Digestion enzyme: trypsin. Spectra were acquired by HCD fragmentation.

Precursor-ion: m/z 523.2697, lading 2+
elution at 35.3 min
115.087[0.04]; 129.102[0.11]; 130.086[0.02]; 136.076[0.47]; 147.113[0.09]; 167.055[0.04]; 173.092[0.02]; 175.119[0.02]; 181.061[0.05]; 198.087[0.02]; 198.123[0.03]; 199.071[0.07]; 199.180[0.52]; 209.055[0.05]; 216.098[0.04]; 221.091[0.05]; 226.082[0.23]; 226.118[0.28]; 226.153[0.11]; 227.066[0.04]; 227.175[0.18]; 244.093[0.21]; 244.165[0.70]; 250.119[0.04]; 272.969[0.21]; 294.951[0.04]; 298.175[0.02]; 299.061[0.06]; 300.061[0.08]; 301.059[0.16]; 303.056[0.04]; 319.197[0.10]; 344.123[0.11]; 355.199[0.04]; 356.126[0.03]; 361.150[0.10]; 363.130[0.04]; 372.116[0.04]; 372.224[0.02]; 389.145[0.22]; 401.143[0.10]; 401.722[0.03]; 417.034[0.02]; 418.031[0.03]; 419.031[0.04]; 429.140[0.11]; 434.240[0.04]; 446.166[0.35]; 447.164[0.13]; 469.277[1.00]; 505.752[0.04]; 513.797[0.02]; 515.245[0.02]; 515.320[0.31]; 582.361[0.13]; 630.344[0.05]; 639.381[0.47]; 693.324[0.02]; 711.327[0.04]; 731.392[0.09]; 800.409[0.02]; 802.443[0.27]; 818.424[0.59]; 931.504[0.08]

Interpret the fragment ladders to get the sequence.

The neutral mass is 1044.525 Da for the 2+ precursor at m/z 523.2697.

The y series is read from the C-terminus and starts from water plus a proton (19.018):
y1 147.113: +128.095 = K
y2 244.165: +97.052 = P
y3 372.224: +128.059 = Q
y4 469.277: +97.053 = P
y5 582.361: +113.084 = L/I
y6 639.381: +57.020 = G
y7 802.443: +163.062 = Y
Delta (MH+ - last y): 243.09 = a mass that would fit D + Q, or E + N, or G + W

Putting the steps together: <gap 243.09>YGLPQPK. This is not a full sequence. L stands for leucine or isoleucine, which have the same mass.

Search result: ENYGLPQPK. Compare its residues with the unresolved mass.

The gap of 243.09 is EN, calculated 243.086.
Whole peptide: calculated 1044.524 Da, measured 1044.525.

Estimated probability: 99%
Annotated peaks: y_1 at 147.113 | y_2 at 244.165 | y_3 at 372.224 | y_4 at 469.277 | y_5 at 582.361 | y_6 at 639.381 | y_7 at 802.443 | y_7(2+) at 401.722 | b_2 at 244.093 | y_1-H2O at 129.102 | y_1-NH3 at 130.086 | y_2-H2O at 226.153 | y_3-NH3 at 355.199 | b_2-H2O at 226.082 | b_2-NH3 at 227.066 | b_3-H2O at 389.145 | b_4-H2O at 446.166 | a_2 at 216.098 | int. PQ-CO at 198.123 | int. YG at 221.091 | int. PQ at 226.118 | immonium Y at 136.076